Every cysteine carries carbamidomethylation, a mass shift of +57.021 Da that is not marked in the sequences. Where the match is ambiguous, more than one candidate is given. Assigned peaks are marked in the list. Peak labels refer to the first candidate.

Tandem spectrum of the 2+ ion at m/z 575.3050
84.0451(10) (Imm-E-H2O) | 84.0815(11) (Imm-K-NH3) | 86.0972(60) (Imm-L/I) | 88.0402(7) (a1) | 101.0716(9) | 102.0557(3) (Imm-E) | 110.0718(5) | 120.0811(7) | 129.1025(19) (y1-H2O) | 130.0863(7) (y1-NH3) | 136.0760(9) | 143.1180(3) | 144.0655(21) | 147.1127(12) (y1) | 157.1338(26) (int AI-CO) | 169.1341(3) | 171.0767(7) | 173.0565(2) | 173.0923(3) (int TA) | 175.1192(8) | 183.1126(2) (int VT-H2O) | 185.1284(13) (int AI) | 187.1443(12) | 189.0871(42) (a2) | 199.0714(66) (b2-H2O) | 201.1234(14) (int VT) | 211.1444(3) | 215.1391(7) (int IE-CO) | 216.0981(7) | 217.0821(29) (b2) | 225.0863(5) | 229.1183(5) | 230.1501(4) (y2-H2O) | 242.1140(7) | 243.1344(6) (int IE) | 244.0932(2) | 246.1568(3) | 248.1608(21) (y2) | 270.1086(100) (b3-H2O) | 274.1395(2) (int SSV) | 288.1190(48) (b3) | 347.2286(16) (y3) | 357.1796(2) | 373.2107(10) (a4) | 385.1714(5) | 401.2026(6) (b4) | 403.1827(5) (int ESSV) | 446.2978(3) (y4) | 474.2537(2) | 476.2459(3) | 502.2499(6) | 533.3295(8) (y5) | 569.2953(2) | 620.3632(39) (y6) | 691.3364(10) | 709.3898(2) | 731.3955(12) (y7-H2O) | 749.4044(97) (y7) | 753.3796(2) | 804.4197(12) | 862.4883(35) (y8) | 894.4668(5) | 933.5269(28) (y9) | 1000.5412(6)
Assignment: DTAIESSVVTK (99%)
Mods: none; Intensity explained: 81%; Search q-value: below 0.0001; Measured neutral mass: 1148.595 Da; Residues the ladder does not order: D1-T2

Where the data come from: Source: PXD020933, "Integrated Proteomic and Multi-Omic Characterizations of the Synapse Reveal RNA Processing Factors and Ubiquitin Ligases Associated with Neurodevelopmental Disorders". Organisms in this study: Homo sapiens and Mus musculus. Recorded for this sample: strain: hiPSC-derived induced neurons; material: induced neurons; time: 3 weeks; extract: postsynaptic density fraction. Digest: trypsin. Which instrument and fragmentation? Q Exactive and HCD.